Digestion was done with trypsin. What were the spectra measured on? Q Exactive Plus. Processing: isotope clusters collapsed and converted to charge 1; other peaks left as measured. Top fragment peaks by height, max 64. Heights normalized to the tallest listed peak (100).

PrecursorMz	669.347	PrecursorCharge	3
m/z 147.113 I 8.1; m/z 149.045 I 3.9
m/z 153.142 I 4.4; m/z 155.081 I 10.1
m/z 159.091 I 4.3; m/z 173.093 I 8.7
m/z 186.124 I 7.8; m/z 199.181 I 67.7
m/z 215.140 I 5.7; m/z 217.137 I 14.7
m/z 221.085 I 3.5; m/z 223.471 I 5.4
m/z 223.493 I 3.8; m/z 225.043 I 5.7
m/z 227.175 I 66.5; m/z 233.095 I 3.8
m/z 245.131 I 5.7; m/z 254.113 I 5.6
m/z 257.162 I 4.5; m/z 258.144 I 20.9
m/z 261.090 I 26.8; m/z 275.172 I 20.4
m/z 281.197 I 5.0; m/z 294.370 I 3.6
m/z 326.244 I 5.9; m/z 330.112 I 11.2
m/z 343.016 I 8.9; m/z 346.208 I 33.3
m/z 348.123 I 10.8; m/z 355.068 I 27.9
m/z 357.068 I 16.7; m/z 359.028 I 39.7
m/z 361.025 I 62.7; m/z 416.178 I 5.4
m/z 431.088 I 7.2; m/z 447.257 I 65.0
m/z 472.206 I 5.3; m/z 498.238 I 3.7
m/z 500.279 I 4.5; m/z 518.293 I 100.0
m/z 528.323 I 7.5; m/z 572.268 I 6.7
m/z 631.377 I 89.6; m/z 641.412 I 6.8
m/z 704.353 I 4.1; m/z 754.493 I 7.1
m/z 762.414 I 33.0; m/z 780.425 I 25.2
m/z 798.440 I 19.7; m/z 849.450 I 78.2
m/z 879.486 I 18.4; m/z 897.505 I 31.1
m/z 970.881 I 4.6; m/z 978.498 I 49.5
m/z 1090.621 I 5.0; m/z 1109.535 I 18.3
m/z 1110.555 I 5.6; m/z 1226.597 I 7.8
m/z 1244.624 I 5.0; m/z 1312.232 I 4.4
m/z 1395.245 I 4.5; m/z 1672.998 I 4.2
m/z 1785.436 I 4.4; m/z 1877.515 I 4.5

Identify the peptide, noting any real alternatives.
LLVGPSSGSVMESMLATAQK (confidence 0.99)

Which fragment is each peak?
147.113 y1; 275.172 y2; 346.208 y3; 447.257 y4; 518.293 y5; 631.377 y6; 762.414 y7; 849.450 y8; 978.498 y9; 1109.535 y10; 227.175 b2; 326.244 b3; 798.440 b9; 897.505 b10; 1244.624 b13; 257.162 y2-H2O; 258.144 y2-NH3; 500.279 y5-H2O; 780.425 b9-H2O; 879.486 b10-H2O; 199.181 a2; 155.081 int GP; 173.093 int AT; 217.137 int ML-CO; 233.095 int ME-CO; 245.131 int ML; 261.090 int ME; 330.112 int MES-H2O; 348.123 int MES; 416.178 int PSSGS

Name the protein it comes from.
Cysteine synthase (cysM2, A0A060HED8), residues 265 to 284.

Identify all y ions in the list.
y1, y2, y3, y4, y5, y6, y7, y8, y9 and y10.

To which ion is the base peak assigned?
The signal at m/z 518.293 is annotated y5: the last 5 residues (ATAQK), charge 1+.